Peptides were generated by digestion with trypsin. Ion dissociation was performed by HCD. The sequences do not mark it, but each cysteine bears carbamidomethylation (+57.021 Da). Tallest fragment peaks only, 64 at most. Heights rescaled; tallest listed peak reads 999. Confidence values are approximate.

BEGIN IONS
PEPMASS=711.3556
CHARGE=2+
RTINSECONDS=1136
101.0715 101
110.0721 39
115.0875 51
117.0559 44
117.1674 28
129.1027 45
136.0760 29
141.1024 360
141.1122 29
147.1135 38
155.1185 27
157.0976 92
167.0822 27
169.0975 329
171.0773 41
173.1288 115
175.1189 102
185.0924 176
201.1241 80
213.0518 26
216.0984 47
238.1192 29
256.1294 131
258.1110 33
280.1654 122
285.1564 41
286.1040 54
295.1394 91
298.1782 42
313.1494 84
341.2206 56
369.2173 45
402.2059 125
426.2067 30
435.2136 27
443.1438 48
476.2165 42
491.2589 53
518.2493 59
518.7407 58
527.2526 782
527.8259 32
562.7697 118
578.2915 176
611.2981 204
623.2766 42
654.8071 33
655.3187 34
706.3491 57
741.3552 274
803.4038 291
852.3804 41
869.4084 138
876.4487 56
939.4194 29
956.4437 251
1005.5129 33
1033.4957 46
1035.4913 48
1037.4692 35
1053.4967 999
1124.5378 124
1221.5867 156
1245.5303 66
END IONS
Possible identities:
  LSPAPSQYSTQSR [almost certain]
Modified residues: none; Theoretical neutral mass: 1420.6947 Da; Share of listed intensity explained: 81%; Bond coverage: 10 of 12; Measured neutral mass: 1420.697 Da; Residues the ladder does not order: T10-S12
Fragment ions:
Imm-Q	101.0715
Imm-Y	136.0760
int. PA-CO	141.1024
int. SP-CO	157.0976
int. SP-H2O	167.0822
int. PA	169.0975
a(2)+	173.1288
y(1)+	175.1189
int. SP	185.0924
b(2)+	201.1241
int. SQ	216.0984
int. SPA-H2O	238.1192
int. SPA	256.1294
b(3)-H2O+	280.1654
int. PSQ-H2O	295.1394
b(3)+	298.1782
int. PSQ	313.1494
a(4)+	341.2206
b(4)+	369.2173
y(7)-H2O++	426.2067
y(7)++	435.2136
int. PSQY	476.2165
y(4)+	491.2589
y(9)-H2O++	518.2493
y(9)-NH3++	518.7407
y(9)++	527.2526
y(10)++	562.7697
y(5)+	578.2915
y(11)++	611.2981
y(12)++	654.8071
y(6)+	741.3552
y(7)-NH3+	852.3804
y(7)+	869.4084
y(8)-NH3+	939.4194
y(8)+	956.4437
y(9)-H2O+	1035.4913
y(9)+	1053.4967
y(10)+	1124.5378
y(11)+	1221.5867